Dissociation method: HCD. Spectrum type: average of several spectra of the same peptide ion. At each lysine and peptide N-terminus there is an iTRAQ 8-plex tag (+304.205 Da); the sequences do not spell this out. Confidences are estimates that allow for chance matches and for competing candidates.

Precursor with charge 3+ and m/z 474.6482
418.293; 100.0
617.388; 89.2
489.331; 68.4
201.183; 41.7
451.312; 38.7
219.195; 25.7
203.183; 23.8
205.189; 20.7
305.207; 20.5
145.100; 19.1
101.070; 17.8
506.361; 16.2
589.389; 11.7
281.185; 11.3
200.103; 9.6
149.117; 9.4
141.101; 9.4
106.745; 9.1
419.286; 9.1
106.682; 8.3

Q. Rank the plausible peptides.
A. IAQILQK
Estimated probability: 0.99
Also possible: none close

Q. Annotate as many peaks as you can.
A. 101.070: Q immonium, 200.103: internal AQ, 305.207: whole tag, 418.293: b1+, 451.312: y1+, 489.331: b2+, 589.389: a3+, 617.388: b3+

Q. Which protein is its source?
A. Alanine--tRNA ligase, chloroplastic/mitochondrial (EMB86, Q9FFC7), residues 304 to 310.

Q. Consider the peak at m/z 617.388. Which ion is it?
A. Assignment for m/z 617.388: b3+, i.e. the first 3 residues (IAQ), charge 1+.

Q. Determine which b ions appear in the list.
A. b1, b2 and b3.

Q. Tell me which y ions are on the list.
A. y1.